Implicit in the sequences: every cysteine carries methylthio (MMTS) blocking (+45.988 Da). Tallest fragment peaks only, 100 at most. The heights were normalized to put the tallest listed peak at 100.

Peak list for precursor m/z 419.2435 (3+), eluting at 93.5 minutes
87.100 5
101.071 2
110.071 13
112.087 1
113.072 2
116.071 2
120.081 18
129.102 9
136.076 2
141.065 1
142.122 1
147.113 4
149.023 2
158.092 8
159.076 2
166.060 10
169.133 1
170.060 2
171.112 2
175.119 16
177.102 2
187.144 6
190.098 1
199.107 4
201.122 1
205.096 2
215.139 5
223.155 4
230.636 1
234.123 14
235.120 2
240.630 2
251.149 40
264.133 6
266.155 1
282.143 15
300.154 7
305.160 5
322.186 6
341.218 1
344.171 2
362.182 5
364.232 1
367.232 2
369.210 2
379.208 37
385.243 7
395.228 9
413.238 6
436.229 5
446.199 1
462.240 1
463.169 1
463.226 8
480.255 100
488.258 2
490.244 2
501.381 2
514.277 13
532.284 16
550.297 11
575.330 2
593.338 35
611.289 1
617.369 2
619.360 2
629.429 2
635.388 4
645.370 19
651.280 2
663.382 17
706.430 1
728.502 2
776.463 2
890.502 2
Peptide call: IHPTTIITGFR [confident, 99%]
Formula: C58H94N16O15
Bonds covered: 7 of 10
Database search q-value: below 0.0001
From protein: T-complex protein 1 subunit alpha (TCP1, P12612)
Residues whose order the peaks leave open: I1-H2, P3-T5
Explained peaks:
110.071	imm H
112.087	imm R-NH3
120.081	imm F
141.065	int TG-H2O
158.092	y1-NH3
159.076	int TG
171.112	int PT-CO
175.119	y1
177.102	int GF-CO
187.144	int TI-CO
199.107	int PT
205.096	int GF
215.139	int TI
223.155	a2
235.120	int HP
240.630	y4^2
251.149	b2
282.143	int PTT-H2O
300.154	int PTT
305.160	y2-NH3
322.186	y2
362.182	y3-NH3
379.208	y3
385.243	int IITG
413.238	precursor-H2O^3
462.240	y4-H2O
463.226	y4-NH3
480.255	y4
532.284	b5-H2O
550.297	b5
575.330	y5-H2O
593.338	y5
635.388	a6
645.370	b6-H2O
663.382	b6
776.463	b7
890.502	y8-H2O

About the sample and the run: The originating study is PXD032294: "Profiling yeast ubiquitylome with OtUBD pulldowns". Organism(s): Saccharomyces cerevisiae. Sample details: material: whole cell lysate, affinity pulldown eluate; medium: YPD; time: mid-exponential phase. Enzymatic digestion was performed using trypsin. The experiment used Q Exactive as its mass spectrometer.